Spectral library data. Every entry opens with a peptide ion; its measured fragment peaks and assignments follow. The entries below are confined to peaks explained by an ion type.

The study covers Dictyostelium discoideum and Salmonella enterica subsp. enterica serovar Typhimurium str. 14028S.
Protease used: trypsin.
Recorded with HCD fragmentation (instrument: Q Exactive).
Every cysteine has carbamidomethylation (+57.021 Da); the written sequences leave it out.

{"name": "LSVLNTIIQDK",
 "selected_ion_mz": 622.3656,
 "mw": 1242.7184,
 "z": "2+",
 "masses": [101.071, 129.102, 130.086, 147.112, 173.127, 183.112, 201.122, 262.139, 282.180, 300.190, 311.169, 329.180, 372.186, 373.169, 390.196, 503.280, 717.406, 814.423, 831.450, 944.538],
 "heights": [37.7, 83.8, 33.8, 56.2, 42.0, 40.9, 85.2, 15.2, 100.0, 18.4, 13.4, 17.2, 18.7, 16.8, 38.8, 62.1, 35.2, 13.6, 93.3, 76.1],
 "ann": ["Q immonium", "y1-H2O", "y1-NH3", "y1", "a2", "b2-H2O", "b2", "y2", "b3-H2O", "b3", "int. LNT-H2O", "int. LNT", "y3-H2O", "y3-NH3", "y3", "y4", "y6", "y7-NH3", "y7", "y8"]}
Match probability: 99%

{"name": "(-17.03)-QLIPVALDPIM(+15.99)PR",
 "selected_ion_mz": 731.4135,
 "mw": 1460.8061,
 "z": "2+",
 "masses": [175.118, 197.128, 268.165, 272.169, 381.248, 496.273, 534.327, 562.807, 565.345, 629.343, 744.365, 857.453, 864.490, 928.489],
 "heights": [8.3, 56.9, 64.5, 9.8, 8.1, 11.8, 8.8, 10.7, 61.2, 100.0, 40.6, 11.3, 33.1, 58.8],
 "ann": ["y1", "a2", "int. PVA", "y2", "int. IPVA", "int. PVALD", "b5", "y10++", "y5-CH4SO", "y5", "y6", "y7", "y8-CH4SO", "y8"]}
Match probability: 99%